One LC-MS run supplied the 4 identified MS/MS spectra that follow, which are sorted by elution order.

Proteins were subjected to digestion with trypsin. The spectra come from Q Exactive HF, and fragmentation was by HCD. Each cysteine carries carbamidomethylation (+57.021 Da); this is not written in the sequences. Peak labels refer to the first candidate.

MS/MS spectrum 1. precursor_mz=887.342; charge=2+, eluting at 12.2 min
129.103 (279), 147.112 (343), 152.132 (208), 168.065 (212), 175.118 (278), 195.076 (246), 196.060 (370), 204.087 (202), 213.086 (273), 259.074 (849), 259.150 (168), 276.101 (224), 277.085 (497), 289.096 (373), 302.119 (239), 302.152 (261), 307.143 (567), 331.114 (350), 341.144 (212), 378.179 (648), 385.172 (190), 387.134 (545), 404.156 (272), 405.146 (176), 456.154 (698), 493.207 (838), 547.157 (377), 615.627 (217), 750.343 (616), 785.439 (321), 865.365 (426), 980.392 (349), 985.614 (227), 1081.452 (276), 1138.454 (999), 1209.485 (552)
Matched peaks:
147.112 y1 +K
307.143 y2 +C
378.179 y3 +A
493.207 y4 +D
750.343 y7 +GSI
865.365 y8 +D
980.392 y9 +D
1081.452 y10 +T
1138.454 y11 +G
1209.485 y12 +A
277.085 b2 +EM(+15.99)
405.146 b3 +Q
129.103 y1-H2O
213.086 b2-CH4SO
259.074 b2-H2O
341.144 b3-CH4SO
387.134 b3-H2O
547.157 b4-H2O
276.101 int. M(+15.99)Q
289.096 int. QC
Candidate peptides:
* EM(+15.99)QCAGTDDGSIDACK (very high, 99%)
Modifications: oxidation on M2
Order taken from the database: E1-M2, G10-I12

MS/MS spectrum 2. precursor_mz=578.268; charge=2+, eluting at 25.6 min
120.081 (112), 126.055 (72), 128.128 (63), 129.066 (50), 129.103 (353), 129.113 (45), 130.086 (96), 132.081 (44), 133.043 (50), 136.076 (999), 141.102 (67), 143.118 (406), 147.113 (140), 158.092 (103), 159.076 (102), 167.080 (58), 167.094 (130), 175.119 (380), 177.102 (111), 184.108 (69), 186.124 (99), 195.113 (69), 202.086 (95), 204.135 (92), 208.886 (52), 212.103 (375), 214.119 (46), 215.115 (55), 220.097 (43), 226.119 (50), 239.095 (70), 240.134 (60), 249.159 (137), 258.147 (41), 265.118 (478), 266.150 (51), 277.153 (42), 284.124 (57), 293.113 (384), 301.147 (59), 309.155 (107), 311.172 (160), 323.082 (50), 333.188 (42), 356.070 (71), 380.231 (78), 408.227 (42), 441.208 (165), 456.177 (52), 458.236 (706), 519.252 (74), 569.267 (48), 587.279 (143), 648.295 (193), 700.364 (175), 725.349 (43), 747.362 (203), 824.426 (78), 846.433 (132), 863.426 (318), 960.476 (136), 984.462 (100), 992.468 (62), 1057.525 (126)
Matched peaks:
175.119 y1 +R
458.236 y4 +PGE
587.279 y5 +E
700.364 y6 +L
863.426 y7 +Y
992.468 y8 +E
293.113 b2 +YE
456.177 b3 +Y
158.092 y1-NH3
441.208 y4-NH3
265.118 a2
249.159 int. YL-CO
277.153 int. YL
284.124 int. EPG
129.113 imm(R)
136.076 imm(Y)
Candidate peptides:
* YEYLEPGER (very high, 99%)
Modifications: none
Order taken from the database: P6-E8

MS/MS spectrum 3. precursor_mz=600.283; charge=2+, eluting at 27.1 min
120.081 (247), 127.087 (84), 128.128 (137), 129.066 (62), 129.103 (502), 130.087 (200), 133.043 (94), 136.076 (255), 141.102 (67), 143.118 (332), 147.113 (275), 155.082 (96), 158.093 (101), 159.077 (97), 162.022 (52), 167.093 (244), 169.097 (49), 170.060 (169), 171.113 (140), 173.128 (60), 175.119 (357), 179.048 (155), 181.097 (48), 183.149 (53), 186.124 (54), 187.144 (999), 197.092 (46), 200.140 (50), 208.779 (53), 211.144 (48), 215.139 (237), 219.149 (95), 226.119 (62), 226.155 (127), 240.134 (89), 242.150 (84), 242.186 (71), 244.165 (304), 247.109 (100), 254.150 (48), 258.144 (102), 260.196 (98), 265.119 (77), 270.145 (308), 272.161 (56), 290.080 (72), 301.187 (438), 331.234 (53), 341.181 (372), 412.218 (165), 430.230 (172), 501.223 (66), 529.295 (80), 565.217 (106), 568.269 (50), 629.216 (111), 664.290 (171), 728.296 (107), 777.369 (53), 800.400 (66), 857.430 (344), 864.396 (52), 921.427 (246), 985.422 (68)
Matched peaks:
175.119 y1 +R
629.216 y4 +M(+15.99)M(+15.99)C
728.296 y5 +V
985.422 y8 +GSI
215.139 b2 +TL
272.161 b3 +G
158.093 y1-NH3
664.290 y5-CH4SO
921.427 y8-CH4SO
254.150 b3-H2O
341.181 b4-H2O
187.144 a2
244.165 a3
240.134 int. LGS-H2O
258.144 int. LGS
133.043 imm(C(cam))
Candidate peptides:
* TLGSIVM(+15.99)M(+15.99)CR (very high, 99%)
Modifications: oxidation on M7 and oxidation on M8
Order taken from the database: T1-L2, S4-I5, M7-C9

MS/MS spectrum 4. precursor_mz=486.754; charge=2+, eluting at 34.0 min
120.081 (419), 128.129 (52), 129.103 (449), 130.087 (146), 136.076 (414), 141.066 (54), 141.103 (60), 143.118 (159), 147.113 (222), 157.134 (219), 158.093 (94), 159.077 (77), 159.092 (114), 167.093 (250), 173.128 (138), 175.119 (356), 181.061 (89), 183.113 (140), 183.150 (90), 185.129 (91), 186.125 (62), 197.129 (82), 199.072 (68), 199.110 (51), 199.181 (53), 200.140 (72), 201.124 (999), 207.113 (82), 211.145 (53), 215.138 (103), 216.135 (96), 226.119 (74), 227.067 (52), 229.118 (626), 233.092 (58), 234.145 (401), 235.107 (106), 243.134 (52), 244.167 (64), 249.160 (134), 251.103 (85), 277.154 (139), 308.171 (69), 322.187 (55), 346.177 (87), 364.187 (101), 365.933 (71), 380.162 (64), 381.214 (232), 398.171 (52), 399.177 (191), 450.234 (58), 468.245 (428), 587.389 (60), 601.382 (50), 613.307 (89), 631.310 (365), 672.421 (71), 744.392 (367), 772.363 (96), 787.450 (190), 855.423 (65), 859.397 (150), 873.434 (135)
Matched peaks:
147.113 y1 +K
234.145 y2 +S
381.214 y3 +F
468.245 y4 +S
631.310 y5 +Y
744.392 y6 +I
873.434 y7 +E
229.118 b2 +VE
129.103 y1-H2O
130.087 y1-NH3
216.135 y2-H2O
364.187 y3-NH3
450.234 y4-H2O
855.423 y7-H2O
201.124 a2
207.113 int. SF-CO
215.138 int. EI-CO
233.092 int. YS-H2O
235.107 int. SF
243.134 int. EI
249.160 int. IY-CO
251.103 int. YS
277.154 int. IY
380.162 int. YSF-H2O
398.171 int. YSF
120.081 imm(F)
136.076 imm(Y)
Candidate peptides:
* VEIYSFSK (very high, 99%)
Modifications: none
Order taken from the database: none